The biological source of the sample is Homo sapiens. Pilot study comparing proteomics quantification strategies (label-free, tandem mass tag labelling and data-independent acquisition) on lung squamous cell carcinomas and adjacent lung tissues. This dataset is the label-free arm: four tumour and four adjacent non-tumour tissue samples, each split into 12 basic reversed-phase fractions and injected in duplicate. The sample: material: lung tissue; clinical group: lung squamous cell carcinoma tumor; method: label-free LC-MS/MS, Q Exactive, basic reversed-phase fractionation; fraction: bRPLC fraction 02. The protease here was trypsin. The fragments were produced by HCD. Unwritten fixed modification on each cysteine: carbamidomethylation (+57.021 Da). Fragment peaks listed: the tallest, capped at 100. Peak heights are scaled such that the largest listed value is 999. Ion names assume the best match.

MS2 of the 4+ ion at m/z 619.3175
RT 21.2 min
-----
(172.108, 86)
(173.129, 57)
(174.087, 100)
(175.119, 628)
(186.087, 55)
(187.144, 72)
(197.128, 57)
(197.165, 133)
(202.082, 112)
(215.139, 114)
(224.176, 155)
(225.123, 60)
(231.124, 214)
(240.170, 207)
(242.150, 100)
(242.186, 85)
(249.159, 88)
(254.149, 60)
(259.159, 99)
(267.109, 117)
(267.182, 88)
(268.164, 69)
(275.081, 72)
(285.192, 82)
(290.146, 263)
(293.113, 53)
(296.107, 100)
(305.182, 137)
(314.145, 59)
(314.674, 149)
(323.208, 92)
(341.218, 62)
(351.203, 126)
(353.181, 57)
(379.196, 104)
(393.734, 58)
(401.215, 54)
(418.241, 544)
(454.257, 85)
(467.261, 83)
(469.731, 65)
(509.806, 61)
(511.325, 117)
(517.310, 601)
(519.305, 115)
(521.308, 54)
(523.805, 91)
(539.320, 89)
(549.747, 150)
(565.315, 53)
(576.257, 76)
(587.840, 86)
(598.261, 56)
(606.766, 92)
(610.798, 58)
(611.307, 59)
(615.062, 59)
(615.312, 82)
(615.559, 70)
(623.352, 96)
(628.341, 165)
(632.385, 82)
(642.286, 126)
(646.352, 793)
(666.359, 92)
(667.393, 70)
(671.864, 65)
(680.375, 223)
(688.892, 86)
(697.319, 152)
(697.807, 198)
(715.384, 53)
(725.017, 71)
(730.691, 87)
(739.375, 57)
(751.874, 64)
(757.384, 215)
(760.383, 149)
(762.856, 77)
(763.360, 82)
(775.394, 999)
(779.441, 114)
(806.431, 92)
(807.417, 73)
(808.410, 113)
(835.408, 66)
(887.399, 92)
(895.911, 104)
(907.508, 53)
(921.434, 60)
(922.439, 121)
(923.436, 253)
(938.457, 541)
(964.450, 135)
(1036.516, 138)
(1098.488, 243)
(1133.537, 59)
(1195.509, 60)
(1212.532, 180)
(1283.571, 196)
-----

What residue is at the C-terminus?
Arginine (R).

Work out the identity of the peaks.
175.119 y1
290.146 y2
418.241 y3
517.310 y4
259.159 y4^2
646.352 y5
775.394 y6
938.457 y7
469.731 y7^2
1098.488 y8
549.747 y8^2
1212.532 y9
606.766 y9^2
1283.571 y10
642.286 y10^2
762.856 y12^2
895.911 y14^2
730.691 y18^3
172.108 b1
285.192 b2
688.892 b12^2
401.215 y3-17
628.341 y5-18
314.674 y5-18^2
757.384 y6-18
379.196 y6-18^2
921.434 y7-17
1195.509 y9-17
598.261 y9-17^2
697.807 y11-17^2
887.399 y14-17^2
267.182 b2-18
268.164 b2-17
539.320 b5-17
467.261 b8-17^2
523.805 b9-17^2
623.352 b11-17^2
680.375 b12-17^2
760.383 b13-17^2
615.062 precursor-17^4
186.087 int(AN)
187.144 int(LT-28)
197.128 int(LT-18)
215.139 int(LT)
242.150 int(LQ)
242.186 int(IK)
267.109 int(HE)
275.081 int(NC)
293.113 int(YE)
314.145 int(QAN)
615.312 precursor-17^4 M+1
615.559 precursor-17^4 M+2
763.360 y12^2 M+1

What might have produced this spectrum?
  [+43.0058]-KLTGIKHELQANCYEEVKDR	99%

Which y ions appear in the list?
y1, y2, y3, y4, y5, y6, y7, y8, y9, y10, y12, y14 and y18.

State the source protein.
Cofilin-1 (CFL1, P23528), residues 127 to 146.

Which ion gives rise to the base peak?
For m/z 775.394, the assignment is y6: the last 6 residues (EEVKDR), charge 1+.